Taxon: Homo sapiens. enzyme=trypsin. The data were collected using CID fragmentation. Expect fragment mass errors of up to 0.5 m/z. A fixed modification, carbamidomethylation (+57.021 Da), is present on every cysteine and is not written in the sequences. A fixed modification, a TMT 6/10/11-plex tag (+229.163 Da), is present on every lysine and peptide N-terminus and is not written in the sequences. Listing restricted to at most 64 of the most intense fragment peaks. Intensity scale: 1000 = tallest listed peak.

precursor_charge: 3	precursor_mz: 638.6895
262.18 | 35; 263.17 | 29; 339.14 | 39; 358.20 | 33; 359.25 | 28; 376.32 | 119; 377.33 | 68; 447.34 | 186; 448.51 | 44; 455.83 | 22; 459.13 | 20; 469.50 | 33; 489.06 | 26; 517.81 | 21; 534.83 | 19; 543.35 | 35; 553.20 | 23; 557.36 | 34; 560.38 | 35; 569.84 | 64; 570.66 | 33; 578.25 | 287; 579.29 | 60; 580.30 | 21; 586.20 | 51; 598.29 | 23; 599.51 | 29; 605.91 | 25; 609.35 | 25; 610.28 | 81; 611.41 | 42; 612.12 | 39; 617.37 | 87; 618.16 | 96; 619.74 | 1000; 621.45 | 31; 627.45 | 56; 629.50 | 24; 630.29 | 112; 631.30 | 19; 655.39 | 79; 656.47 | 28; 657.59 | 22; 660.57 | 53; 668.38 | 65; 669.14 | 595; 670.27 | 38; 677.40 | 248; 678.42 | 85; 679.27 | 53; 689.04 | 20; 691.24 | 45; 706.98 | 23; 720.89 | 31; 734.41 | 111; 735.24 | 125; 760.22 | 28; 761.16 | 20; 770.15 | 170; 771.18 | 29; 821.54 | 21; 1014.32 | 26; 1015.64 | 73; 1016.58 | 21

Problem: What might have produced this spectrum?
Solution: QPEAPGTNNVVMAK, 99%

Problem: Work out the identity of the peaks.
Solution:
- 358.20: b1+
- 376.32: y1+
- 447.34: y2+
- 448.51: y2+ M+1
- 455.83: b7++
- 560.38: y3-H2O+
- 569.84: b9++
- 578.25: y3+
- 579.29: y3+ M+1
- 610.28: b10-H2O++
- 619.74: b10++
- 630.29: y10++
- 655.39: b4+
- 656.47: b4+ M+1
- 669.14: b11++
- 677.40: y4+
- 678.42: y4+ M+1
- 734.41: b12++ or b5-H2O+
- 770.15: b13++ or y13-H2O++

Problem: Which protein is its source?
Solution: Rab proteins geranylgeranyltransferase component A 2 (CHML, P26374), residues 624 to 637.

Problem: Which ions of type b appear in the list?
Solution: b1, b4, b7, b9, b10 and b11.

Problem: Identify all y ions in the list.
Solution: y1, y2, y3, y4 and y10.

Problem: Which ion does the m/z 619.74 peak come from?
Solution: You are looking at b10++ at m/z 619.74, which corresponds to the first 10 residues (QPEAPGTNNV), charge 2+.